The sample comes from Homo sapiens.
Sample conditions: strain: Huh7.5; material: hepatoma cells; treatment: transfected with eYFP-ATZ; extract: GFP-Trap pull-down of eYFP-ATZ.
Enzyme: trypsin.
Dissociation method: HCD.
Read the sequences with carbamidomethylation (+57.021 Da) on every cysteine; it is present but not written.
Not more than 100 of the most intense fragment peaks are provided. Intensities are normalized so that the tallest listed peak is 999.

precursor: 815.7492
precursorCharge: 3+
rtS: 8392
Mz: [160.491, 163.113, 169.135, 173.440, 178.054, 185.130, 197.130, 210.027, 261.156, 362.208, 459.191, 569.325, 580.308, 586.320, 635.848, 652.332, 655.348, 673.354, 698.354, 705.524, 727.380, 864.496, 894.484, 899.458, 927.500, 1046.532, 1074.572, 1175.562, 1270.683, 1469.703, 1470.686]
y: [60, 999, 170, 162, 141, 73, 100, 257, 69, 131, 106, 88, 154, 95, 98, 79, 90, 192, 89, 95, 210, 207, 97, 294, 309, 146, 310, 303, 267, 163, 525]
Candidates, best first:
1) KQDTISPEFEPVFSLFAFTNK (high)
PTMs: none
Monoisotopic mass: 2444.2264 Da
Protein match: Elongator complex protein 2 (ELP2, Q6IA86)
Protein positions: 643-663
Taxon: Homo sapiens
Order not shown by the fragments: K1-I5, P7-E8, P11-V12, S14-L15, A17-F18, N20-K21
Peak labels: 169.135 = int. PV-CO, 197.130 = int. PV, 261.156 = y2, 362.208 = y3, 580.308 = y5, 586.320 = b5, 635.848 = y11++, 655.348 = b6-H2O, 673.354 = b6, 727.380 = y6, 899.458 = b8, 927.500 = y8, 1046.532 = b9, 1074.572 = y9, 1175.562 = b10, 1270.683 = y11